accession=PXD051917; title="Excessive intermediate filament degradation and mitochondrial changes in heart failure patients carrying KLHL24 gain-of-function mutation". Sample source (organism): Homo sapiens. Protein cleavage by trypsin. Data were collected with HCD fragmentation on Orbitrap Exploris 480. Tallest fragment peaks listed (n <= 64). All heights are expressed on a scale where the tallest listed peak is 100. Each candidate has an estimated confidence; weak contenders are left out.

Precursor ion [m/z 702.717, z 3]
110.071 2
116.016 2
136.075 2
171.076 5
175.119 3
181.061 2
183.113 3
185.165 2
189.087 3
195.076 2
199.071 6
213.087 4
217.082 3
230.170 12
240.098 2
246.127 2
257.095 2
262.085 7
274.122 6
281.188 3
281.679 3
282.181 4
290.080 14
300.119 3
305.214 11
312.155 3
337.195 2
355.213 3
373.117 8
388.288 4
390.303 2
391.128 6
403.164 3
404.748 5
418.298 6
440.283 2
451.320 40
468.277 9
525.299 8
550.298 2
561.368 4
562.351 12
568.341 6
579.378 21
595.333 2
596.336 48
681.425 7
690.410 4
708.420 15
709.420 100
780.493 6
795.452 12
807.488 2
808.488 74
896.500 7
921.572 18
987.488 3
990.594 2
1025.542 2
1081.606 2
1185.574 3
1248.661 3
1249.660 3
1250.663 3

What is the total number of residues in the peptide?
Peptide length = 13 residues.

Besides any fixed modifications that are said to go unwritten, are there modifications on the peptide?
Yes. To be listed: a TMTpro tag on the N-terminus, carbamidomethylation on C7 and a TMTpro tag on K13.

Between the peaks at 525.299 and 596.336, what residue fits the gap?
Gap: 71.037 | Match: alanine (A) | Residue mass: 71.037

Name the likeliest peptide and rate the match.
{"[+304.2071]-YGALVIC[+57.0215]ETSEQK[+304.2071]": 0.99}

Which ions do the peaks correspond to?
y1 (451.320) | y2 (579.378) | y3 (708.420) | y4 (795.452) | y5 (896.500) | y6 (1025.542) | y7 (1185.574) | b1 (468.277) | b2 (525.299) | b3 (596.336) | b4 (709.420) | b5 (808.488) | b6 (921.572) | b7 (1081.606) | y2-H2O (561.368) | y2-NH3 (562.351) | y2-NH3++ (281.679) | y3-H2O (690.410) | a1 (440.283) | a3 (568.341) | a4 (681.425) | a5 (780.493) | int TS-H2O (171.076) | int TS (189.087) | int SE-H2O (199.071) | int SE (217.082) | int IC[+57.0215]-CO (246.127) | int C[+57.0215]E-CO (262.085) | int IC[+57.0215] (274.122) | int C[+57.0215]E (290.080) | int C[+57.0215]ET-H2O (373.117) | int C[+57.0215]ET (391.128) | int IC[+57.0215]E (403.164) | immonium Y (136.075) | intact tag (305.214)

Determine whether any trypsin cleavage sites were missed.
None present.

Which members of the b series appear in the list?
b1, b2, b3, b4, b5, b6 and b7.

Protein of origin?
Elongation factor Ts, mitochondrial (TSFM, P43897), residues 234 to 246.